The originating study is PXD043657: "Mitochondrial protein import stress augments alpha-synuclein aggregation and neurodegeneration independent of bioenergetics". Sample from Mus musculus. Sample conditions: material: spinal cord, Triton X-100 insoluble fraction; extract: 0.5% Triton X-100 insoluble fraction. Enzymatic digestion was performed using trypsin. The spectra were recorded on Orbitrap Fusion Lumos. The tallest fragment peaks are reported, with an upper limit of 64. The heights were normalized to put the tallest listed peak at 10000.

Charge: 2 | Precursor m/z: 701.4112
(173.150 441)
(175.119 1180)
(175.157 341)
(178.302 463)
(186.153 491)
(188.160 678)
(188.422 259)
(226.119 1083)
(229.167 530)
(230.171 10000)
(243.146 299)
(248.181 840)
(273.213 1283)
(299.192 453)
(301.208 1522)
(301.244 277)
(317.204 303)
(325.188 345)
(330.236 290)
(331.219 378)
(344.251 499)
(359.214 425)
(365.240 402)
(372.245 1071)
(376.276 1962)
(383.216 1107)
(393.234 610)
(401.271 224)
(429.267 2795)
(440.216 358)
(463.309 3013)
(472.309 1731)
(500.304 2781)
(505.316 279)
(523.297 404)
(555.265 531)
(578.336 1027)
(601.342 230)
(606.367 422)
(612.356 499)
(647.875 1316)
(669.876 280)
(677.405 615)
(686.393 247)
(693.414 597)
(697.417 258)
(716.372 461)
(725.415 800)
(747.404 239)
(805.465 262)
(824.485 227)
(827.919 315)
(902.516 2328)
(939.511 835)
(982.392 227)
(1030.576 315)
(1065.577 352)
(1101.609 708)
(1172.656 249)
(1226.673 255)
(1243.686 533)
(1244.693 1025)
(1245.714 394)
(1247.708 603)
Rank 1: [+229.1629]-AAGAPQVN[+0.9840]SK[+229.1629]
Certainty: confident
Not ruled out: none
Molecular formula: C55[13C]8H106N14[15N]2O19; Calculated monoisotopic mass: 1400.8029 Da; Precursor mass error: +3.5 ppm; Explained intensity: 65%; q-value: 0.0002; From protein: Neurabin-2 (Ppp1r9b, Q6R891); Protein positions: 233-242; Organism: Mus musculus; Precursor neutral mass: 1400.808 Da
Identified fragments: internal-PQ at 226.119 | intact tag at 230.171 | a1 at 273.213 | b1 at 301.208 | internal-PQV at 325.188 | a2 at 344.251 | b2 at 372.245 | y1 at 376.276 | a3 at 401.271 | b3 at 429.267 | internal-PQVN[+0.9840] at 440.216 | y2 at 463.309 | a4 at 472.309 | b4 at 500.304 | y3 at 578.336 | y4 at 677.405 | a6 at 697.417 | b6 at 725.415 | y5 at 805.465 | b7 at 824.485 | y6 at 902.516 | b8 at 939.511 | y8 at 1030.576 | y9 at 1101.609